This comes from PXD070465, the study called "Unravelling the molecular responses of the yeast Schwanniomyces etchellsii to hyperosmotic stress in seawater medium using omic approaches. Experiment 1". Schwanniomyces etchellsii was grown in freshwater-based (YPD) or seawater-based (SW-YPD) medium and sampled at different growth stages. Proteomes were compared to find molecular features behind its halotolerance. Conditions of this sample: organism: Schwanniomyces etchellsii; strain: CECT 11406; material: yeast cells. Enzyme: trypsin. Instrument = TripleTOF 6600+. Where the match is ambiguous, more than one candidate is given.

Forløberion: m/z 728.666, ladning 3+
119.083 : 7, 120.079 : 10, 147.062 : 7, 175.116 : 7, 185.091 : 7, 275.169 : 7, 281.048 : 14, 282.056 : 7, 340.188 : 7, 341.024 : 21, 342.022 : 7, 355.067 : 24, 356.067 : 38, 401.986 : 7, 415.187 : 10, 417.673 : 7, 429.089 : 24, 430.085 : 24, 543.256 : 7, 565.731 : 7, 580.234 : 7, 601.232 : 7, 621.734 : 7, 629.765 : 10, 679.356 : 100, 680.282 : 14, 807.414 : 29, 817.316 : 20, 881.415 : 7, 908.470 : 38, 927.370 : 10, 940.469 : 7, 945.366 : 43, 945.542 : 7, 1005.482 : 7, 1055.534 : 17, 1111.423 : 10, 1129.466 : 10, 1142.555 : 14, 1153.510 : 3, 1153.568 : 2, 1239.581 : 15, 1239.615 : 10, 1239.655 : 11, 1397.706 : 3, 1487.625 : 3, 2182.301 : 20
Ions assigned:
y1 +R 175.116
y5 679.356
y5 2+ 340.188
y6 +Q 807.414
y7 +T 908.470
y8 +F 1055.534
y9 +S 1142.555
y10 +P 1239.615
b5 601.232
b7 +TD 817.316
b8 +Q 945.366
b10 +PS 1129.466
b8-H2O 927.370
b10-H2O 1111.423
b11-H2O 2+ 629.765
b12-H2O 2+ 680.282
b13-H2O 1487.625
PS internal 185.091
imm F 120.079
Putative peptide: YGHNETDQPSFTQPLMYR
Estimated probability: 99%
Elemental formula: C96H138N26O31S
Matched intensity: 54%
Bond coverage: 9 of 17
Observed mass: 2182.976 Da
Stretches of unproven order: Y1-E5, T6-D7, P14-Y17